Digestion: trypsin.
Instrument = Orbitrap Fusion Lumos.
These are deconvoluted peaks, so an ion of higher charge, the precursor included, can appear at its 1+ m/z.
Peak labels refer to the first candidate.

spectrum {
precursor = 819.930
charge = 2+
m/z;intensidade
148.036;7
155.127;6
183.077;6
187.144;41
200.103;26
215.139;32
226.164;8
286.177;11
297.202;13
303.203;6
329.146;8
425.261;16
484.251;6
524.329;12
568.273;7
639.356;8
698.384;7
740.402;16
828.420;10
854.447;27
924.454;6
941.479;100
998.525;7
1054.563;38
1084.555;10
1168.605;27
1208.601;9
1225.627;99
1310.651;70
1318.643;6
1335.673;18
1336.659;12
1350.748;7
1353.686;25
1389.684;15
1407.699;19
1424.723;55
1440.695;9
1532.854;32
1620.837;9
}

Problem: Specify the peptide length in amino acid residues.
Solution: 16 residues.

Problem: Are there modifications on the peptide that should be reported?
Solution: Yes, namely a heavy SILAC label on K16.

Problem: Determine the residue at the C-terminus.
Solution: K, lysine.

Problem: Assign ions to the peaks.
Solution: {"y1 +K(+8)": 155.127, "y2 +A": 226.164, "y3 +A": 297.202, "y4 +Q": 425.261, "y5 +V": 524.329, "y6 +D": 639.356, "y7 +T": 740.402, "y8 +N": 854.447, "y9 +S": 941.479, "y10 +L": 1054.563, "y11 +N": 1168.605, "y12 +G": 1225.627, "y13 +Q": 1353.686, "y14 +A": 1424.723, "b2 +TI": 215.139, "b3 +A": 286.177, "b7": 698.384, "y9-NH3": 924.454, "y12-NH3": 1208.601, "y13-H2O": 1335.673, "y13-NH3": 1336.659, "y14-NH3": 1407.699, "b6-NH3": 568.273, "a2": 187.144, "internal AQ": 200.103}

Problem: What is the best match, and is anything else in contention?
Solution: TIAQGNLSNTDVQAAK(+8)
Conf.: high
Close rivals: none

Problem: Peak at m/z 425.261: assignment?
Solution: m/z 425.261 is y4: the last 4 residues (QAAK), charge 1+.

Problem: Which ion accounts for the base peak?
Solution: The signal at m/z 941.479 corresponds to y9, namely the last 9 residues (SNTDVQAAK), charge 1+.

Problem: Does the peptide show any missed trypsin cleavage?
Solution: None present.

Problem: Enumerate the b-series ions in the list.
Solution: b2, b3 and b7.